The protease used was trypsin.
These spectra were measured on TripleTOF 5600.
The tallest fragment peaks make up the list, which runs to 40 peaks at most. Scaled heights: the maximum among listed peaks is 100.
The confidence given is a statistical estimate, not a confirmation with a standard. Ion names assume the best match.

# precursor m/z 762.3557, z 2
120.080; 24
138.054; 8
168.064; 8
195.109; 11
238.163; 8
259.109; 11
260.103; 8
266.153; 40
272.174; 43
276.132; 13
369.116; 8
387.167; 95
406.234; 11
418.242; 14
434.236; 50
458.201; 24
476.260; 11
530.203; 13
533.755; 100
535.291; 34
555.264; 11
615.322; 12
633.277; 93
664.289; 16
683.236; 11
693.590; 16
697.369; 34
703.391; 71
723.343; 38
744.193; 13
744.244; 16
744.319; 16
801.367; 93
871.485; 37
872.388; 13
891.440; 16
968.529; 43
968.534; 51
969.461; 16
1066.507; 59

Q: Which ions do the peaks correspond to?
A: 533.755 y10(2+) | 387.167 b3 | 801.367 y7 | 633.277 y5 | 703.391 y7-H3PO4 | 1066.507 y10 | 272.174 y2 | 968.529 y10-H3PO4 | 266.153 internal APP | 723.343 b7 | 871.485 y9-H3PO4 | 535.291 y5-H3PO4 | 120.080 Imm-F | 458.201 b4 | 969.461 y9 | 891.440 b9 | 276.132 internal FQ | 530.203 internal PAPPS[+79.9663] | 872.388 y8 | 555.264 b5 | 259.109 b2

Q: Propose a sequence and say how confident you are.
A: [-17.0265]-QFQAPPAPAPPS[+79.9663]PR
Assignment confidence: 0.99

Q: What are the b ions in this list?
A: b2, b3, b4, b5, b7 and b9.